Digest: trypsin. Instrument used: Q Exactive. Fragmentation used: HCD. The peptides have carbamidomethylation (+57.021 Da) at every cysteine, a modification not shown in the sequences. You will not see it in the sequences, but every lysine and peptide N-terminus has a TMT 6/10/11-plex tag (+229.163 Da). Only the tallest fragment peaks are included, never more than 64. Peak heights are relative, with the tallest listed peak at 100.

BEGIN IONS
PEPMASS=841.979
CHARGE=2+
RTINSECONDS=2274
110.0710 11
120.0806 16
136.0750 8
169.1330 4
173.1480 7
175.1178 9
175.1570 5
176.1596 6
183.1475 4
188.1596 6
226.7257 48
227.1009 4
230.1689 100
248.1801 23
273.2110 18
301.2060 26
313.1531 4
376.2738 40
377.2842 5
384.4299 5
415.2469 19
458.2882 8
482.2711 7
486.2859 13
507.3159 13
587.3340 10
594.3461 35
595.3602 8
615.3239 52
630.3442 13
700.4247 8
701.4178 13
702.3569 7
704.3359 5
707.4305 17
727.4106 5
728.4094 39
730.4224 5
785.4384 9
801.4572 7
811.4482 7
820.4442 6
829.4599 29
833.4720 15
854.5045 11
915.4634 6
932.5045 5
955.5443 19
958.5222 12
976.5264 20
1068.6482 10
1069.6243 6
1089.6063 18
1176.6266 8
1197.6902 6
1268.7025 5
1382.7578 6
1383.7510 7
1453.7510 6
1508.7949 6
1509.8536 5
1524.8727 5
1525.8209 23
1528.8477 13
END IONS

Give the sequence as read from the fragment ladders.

With m/z 841.979 and charge 2+, the precursor has a neutral mass of 1681.943 Da.

For the y series, read from the C-terminus and start from water plus a proton (19.018):
y1 376.2738: +357.2560 = K(+229.16)
y2 507.3159: +131.0421 = M
y3 594.3461: +87.0302 = S
y4 707.4305: +113.0844 = L/I
y5 854.5045: +147.0740 = F
y6 955.5443: +101.0398 = T
y7 1068.6482: +113.1039 = L/I
y8 1197.6902: +129.0420 = E
y10 1382.7578: +185.0676 = tentatively A + N, or G + Q, order unknown
Beyond the last y ion, up to the whole peptide (MH+): 300.19 = A with the terminal +229.16

Reading from the N-terminal end, the b series starts at a proton (1.007):
b1 301.2060: +300.1987 = A with the terminal +229.16
b2 415.2469: +114.0409 = N
b3 486.2859: +71.0390 = A
b4 615.3239: +129.0380 = E
b5 728.4094: +113.0855 = L/I
b6 829.4599: +101.0505 = T
b7 976.5264: +147.0665 = F
b8 1089.6063: +113.0799 = L/I
b9 1176.6266: +87.0203 = S
Last b -> MH+ - H2O (whole peptide): 488.31 = tentatively K(+229.16) + M, order unknown

The match is the peptide ANAELTFLSMK. Its calculated mass is 1681.948 Da. The ladders do not distinguish L from I.

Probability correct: 99%
Interpreted peaks: 120.0806 -> Imm-F; 230.1689 -> intact tag; 273.2110 -> a1; 301.2060 -> b1; 376.2738 -> y1; 415.2469 -> b2; 458.2882 -> a3; 486.2859 -> b3; 507.3159 -> y2; 587.3340 -> a4; 594.3461 -> y3; 615.3239 -> b4; 700.4247 -> a5; 707.4305 -> y4; 728.4094 -> b5; 801.4572 -> a6; 811.4482 -> b6-H2O; 829.4599 -> b6; 833.4720 -> prec-NH3++; 854.5045 -> y5; 955.5443 -> y6; 958.5222 -> b7-H2O; 976.5264 -> b7; 1068.6482 -> y7; 1089.6063 -> b8; 1176.6266 -> b9; 1197.6902 -> y8; 1268.7025 -> y9; 1382.7578 -> y10; 1383.7510 -> y10 13C